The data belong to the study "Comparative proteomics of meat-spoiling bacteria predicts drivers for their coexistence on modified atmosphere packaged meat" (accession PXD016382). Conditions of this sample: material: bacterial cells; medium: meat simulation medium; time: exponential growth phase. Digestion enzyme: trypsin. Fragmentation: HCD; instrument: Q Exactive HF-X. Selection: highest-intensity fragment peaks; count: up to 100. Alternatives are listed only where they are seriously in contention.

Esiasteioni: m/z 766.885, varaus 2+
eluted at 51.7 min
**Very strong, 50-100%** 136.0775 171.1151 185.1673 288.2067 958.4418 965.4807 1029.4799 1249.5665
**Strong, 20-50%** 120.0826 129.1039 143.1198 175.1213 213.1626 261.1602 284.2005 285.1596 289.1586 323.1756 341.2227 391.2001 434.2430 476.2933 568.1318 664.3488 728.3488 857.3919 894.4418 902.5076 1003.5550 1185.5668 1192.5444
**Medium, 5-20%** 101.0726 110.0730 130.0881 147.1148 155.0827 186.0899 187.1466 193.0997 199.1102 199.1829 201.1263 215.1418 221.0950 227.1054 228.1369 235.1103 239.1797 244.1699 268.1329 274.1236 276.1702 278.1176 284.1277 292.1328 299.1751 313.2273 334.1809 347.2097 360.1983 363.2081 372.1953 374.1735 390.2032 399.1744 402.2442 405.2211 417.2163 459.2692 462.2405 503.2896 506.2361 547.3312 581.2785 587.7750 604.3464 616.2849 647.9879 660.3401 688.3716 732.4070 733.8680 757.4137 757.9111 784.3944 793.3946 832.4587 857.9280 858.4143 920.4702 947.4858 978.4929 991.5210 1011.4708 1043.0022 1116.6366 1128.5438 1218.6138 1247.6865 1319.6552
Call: GLIGYATEFM(ox)SATR (very strong)
Modified residues: oxidation on M10
Elemental formula: C67H105N17O22S
Calculated monoisotopic mass: 1531.7341 Da
Intensity explained: 48%
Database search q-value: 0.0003
Observed mass: 1531.755 Da
Residues the ladder does not order: G1-L2
Annotated peaks: 175.1213 = y1, 276.1702 = y2, 347.2097 = y3, 434.2430 = y4, 581.2785 = y5, 728.3488 = y6, 857.3919 = y7, 958.4418 = y8, 1029.4799 = y9, 1192.5444 = y10, 1249.5665 = y11, 171.1151 = b2, 284.2005 = b3, 341.2227 = b4, 417.2163 = y4-NH3, 664.3488 = y6-CH4SO, 793.3946 = y7-CH4SO, 894.4418 = y8-CH4SO, 965.4807 = y9-CH4SO, 1011.4708 = y9-H2O, 506.2361 = y9-H2O++, 1128.5438 = y10-CH4SO, 587.7750 = y10-H2O++, 1185.5668 = y11-CH4SO, 616.2849 = y11-H2O++, 143.1198 = a2, 313.2273 = a4, 292.1328 = int GYA, 334.1809 = int IGY, 405.2211 = int IGYA, 120.0826 = imm(F), 136.0775 = imm(Y)
Likely co-fragmented peptide: QGVMLTGLQTIENK (2+), giving 147.1148 = y1, 186.0899 = b2, 261.1602 = y2, 285.1596 = b3, 390.2032 = y3, 503.2896 = y4, 902.5076 = y8, 1003.5550 = y9, 1116.6366 = y10, 1247.6865 = y11